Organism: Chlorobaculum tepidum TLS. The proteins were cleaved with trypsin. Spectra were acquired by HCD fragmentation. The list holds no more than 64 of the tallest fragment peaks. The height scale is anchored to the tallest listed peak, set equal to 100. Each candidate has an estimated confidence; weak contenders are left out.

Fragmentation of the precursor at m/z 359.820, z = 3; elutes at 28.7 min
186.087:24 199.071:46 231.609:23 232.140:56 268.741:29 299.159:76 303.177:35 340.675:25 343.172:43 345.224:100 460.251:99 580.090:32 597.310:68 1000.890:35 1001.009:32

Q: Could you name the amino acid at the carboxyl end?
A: That is arginine (R).

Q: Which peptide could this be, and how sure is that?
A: {"AM(ox)DM(ox)HDLGR": 0.99}

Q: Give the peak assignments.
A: 232.140 y(2), 299.159 y(5)++, 345.224 y(3), 460.251 y(4), 597.310 y(5)

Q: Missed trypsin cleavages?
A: No.

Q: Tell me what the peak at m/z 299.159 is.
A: m/z 299.159, ion y(5)++, the last 5 residues (HDLGR), charge 2+.

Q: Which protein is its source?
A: Homoserine O-acetyltransferase (metXA, Q8KES7), residues 270 to 278.